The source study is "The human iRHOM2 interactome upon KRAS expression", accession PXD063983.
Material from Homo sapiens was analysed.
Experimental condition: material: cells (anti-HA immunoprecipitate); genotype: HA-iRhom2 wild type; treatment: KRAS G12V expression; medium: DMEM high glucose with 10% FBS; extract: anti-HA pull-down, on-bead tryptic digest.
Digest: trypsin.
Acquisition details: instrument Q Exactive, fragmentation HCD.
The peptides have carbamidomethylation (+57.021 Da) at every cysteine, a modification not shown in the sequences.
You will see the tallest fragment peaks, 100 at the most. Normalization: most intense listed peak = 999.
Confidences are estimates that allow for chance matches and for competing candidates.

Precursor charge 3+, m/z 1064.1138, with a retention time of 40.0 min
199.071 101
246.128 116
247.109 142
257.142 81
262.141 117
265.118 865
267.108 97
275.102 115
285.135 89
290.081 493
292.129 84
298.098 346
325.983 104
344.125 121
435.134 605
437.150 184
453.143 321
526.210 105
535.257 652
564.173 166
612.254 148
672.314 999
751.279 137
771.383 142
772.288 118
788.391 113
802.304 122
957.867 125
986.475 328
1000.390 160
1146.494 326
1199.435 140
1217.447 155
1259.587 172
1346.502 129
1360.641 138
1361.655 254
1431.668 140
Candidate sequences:
#1 EYCEFMHGYFHEEATLCSQVHCLDK (99%)
Elemental formula: C138H196N36O44S4
Calculated mass: 3189.3089 Da
Intensity explained: 80%
Bonds covered: 12 of 24
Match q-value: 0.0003
Source protein: Inactive rhomboid protein 2 (RHBDF2, Q6PJF5)
Protein positions: 614-638
Neutral mass: 3189.320 Da
Order not shown by the fragments: E1-C3, E4-Y9, F10-H11, S18-Q19, C22-L23, D24-K25
Explained peaks: y2 262.141; y4 535.257; y5 672.314; y6 771.383; y8 986.475; y9 1146.494; y10 1259.587; y11 1360.641; y12 1431.668; b3 453.143; b9 1217.447; b11++ 751.279; b2-H2O 275.102; b3-H2O 435.134; b4-H2O 564.173; b9-H2O 1199.435; b10-H2O 1346.502; a2 265.118; internal FH-CO 257.142; internal HE 267.108; internal FH 285.135; internal CE 290.081; internal HC 298.098; internal CEF 437.150; internal HCLD 526.210